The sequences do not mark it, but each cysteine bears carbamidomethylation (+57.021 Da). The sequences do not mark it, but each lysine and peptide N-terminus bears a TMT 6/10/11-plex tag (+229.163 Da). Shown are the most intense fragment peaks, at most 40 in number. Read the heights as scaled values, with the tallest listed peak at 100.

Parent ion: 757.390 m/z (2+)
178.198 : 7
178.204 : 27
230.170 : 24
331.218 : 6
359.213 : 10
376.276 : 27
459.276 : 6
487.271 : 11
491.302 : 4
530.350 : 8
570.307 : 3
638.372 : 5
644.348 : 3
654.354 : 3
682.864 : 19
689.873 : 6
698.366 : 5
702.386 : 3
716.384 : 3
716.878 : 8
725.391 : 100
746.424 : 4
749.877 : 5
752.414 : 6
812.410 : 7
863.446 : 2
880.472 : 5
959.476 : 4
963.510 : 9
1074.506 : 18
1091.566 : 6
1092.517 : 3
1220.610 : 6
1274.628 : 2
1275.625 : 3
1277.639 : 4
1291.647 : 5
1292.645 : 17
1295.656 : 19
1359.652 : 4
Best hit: EQM[+15.9949]QNFDK
Chance of being right: 0.99
Formula: C59[13C]8H106N14[15N]2O21S
Monoisotopic mass: 1512.7648 Da
Bonds covered: 7 of 7
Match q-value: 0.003
Observed mass: 1512.765 Da
Order not fixed by the main ion series: none
Peak labels:
  725.391 precursor-CH4SO++
  376.276 y1
  230.170 whole tag
  1074.506 b7-CH4SO
  487.271 b2
  359.213 b1
  963.510 y6-CH4SO
  812.410 b5-CH4SO
  459.276 a2
  331.218 a1
  752.414 y4
  1091.566 y7-CH4SO
  880.472 y5
  638.372 y3
  698.366 b4-CH4SO
  959.476 b6-CH4SO
  491.302 y2
  570.307 b3-CH4SO
  863.446 y5-NH3

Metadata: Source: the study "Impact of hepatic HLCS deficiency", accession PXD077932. Sample origin: Mus musculus. Recorded for this sample: run type: fraction series; material: liver; genotype: Hlcs floxed; time: 24 h fasted; tmt mix: eGFP-injected control and iCre-injected Hlcs liver knockout; fraction: 20. Proteolysis: trypsin. Run on Orbitrap Fusion Lumos, fragmented with HCD.